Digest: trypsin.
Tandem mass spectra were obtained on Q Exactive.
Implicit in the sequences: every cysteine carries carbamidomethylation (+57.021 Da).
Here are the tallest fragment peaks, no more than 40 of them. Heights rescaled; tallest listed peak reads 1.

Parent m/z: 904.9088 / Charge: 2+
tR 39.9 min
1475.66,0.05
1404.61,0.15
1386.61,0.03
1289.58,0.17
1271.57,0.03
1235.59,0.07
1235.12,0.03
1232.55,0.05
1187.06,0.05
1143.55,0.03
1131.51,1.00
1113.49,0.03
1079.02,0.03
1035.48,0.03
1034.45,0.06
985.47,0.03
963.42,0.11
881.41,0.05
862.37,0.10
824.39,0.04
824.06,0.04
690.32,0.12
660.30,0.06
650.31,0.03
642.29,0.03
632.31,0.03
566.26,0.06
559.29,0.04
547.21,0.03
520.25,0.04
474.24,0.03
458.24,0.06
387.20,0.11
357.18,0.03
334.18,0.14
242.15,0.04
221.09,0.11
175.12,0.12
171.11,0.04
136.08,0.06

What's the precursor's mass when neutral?
Applying (m/z − 1.00728) × 2 yields 1807.803 Da.

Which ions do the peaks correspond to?
175.12 = y1+ +R | 387.20 = y3+ +PD | 458.24 = y4+ +A | 559.29 = y5+ +T | 690.32 = y6+ +M | 862.37 = y8+ +GD | 963.42 = y9+ +T | 1034.45 = y10+ +A | 1131.51 = y11+ +P | 566.26 = y11++ | 1232.55 = y12+ +T | 1289.58 = y13+ +G | 1404.61 = y14+ +D | 1475.66 = y15+ +A | 221.09 = b2+ +YG | 334.18 = b3+ +L | 520.25 = b5+ +AD | 1113.49 = y11-H2O+ | 1271.57 = y13-H2O+ | 660.30 = b7-H2O+ | 171.11 = internal-GL | 242.15 = internal-GLA | 357.18 = internal-GLAD | 136.08 = imm. Y

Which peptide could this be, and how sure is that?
{"YGLADGTPATGDMTAPDR": 0.99}